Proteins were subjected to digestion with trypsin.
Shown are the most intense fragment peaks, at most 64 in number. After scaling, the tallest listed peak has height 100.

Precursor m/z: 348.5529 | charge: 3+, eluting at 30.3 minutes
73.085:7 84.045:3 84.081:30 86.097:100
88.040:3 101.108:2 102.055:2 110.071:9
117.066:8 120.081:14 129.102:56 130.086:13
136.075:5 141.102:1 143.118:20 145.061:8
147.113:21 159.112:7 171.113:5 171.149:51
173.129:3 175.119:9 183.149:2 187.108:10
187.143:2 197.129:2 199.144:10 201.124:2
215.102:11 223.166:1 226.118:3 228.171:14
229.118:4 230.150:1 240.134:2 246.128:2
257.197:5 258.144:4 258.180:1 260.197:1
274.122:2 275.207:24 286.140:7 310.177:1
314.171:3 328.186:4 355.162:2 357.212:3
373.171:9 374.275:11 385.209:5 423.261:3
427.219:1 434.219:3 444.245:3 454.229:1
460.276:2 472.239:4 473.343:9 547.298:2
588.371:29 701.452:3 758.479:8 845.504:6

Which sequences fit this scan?
VVSGIDVVKK
How sure: 0.99

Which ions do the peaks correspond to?
* 84.081 = immonium K-NH3
* 86.097 = immonium L/I
* 88.040 = immonium D
* 101.108 = immonium K
* 117.066 = internal-SG-CO
* 129.102 = y1-H2O
* 130.086 = y1-NH3
* 143.118 = internal-GI-CO
* 145.061 = internal-SG
* 147.113 = y1
* 159.112 = internal-VS-CO
* 171.113 = internal-GI
* 171.149 = a2
* 187.108 = internal-VS
* 199.144 = b2
* 201.124 = internal-ID-CO
* 215.102 = internal-DV
* 228.171 = internal-VK
* 229.118 = internal-ID
* 240.134 = internal-SGI-H2O
* 257.197 = y2-H2O
* 258.144 = internal-SGI
* 258.180 = a3
* 275.207 = y2
* 286.140 = internal-GID
* 314.171 = internal-DVV
* 328.186 = internal-IDV
* 357.212 = internal-VSGI
* 373.171 = internal-SGID
* 374.275 = y3
* 385.209 = internal-GIDV
* 423.261 = y8^2
* 473.343 = y4
* 588.371 = y5
* 701.452 = y6
* 758.479 = y7
* 845.504 = y8

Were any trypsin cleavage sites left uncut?
After K9; 1 in total.

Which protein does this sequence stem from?
Peptidyl-prolyl cis-trans isomerase (Q26565), residues 129 to 138.

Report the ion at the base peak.
Ion immonium L/I is the peak at m/z 86.097: the immonium ion of leucine or isoleucine.